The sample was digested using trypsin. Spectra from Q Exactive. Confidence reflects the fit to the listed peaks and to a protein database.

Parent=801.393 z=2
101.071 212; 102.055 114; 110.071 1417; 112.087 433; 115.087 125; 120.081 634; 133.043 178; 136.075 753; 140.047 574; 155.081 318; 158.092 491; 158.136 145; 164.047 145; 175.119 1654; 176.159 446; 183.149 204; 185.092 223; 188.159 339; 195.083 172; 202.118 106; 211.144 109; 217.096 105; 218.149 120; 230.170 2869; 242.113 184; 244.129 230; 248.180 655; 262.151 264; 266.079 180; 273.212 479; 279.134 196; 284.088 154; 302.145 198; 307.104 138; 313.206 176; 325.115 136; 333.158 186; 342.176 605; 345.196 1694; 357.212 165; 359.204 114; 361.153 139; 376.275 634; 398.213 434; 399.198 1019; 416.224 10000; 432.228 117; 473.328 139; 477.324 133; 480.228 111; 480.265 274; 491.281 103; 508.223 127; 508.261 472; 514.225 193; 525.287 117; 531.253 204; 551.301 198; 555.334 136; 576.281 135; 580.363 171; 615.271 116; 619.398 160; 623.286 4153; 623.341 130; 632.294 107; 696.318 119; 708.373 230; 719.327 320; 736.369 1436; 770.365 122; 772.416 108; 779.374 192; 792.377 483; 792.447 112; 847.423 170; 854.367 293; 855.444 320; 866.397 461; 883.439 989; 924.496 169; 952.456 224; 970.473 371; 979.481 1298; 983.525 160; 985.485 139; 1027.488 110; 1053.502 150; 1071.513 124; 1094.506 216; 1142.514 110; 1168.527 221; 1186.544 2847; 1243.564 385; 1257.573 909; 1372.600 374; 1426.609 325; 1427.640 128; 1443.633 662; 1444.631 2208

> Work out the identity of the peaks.
175.119 (y1 +R), 262.151 (y2 +S), 359.204 (y3 +P), 416.224 (y4 +G), 531.253 (y5 +D), 632.294 (y6 +T), 719.327 (y7 +S), 866.397 (y8 +F), 979.481 (y9 +I), 1094.506 (y10 +D), 1257.573 (y11 +Y), 345.196 (b1 +(+229.16)-D), 508.261 (b2 +Y), 623.286 (b3 +D), 736.369 (b4 +I), 883.439 (b5 +F), 970.473 (b6 +S), 1071.513 (b7 +T), 1186.544 (b8 +D), 1243.564 (b9 +G), 1427.640 (b11 +PS), 158.092 (y1-NH3), 342.176 (y3-NH3), 398.213 (y4-H2O), 399.198 (y4-NH3), 514.225 (y5-NH3), 615.271 (y6-NH3), 952.456 (b6-H2O), 1053.502 (b7-H2O), 1168.527 (b8-H2O), 480.265 (a2), 708.373 (a4), 855.444 (a5), 792.377 (precursor-H2O++), 155.081 (int(GP)), 185.092 (int(PS)), 242.113 (int(GPS)), 112.087 (R-NH3 immonium), 120.081 (F immonium), 136.075 (Y immonium), 230.170 (cleaved tag)

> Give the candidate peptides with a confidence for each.
(+229.16)-DYDIFSTDGPSR
P(correct): 90%
Next best: n/a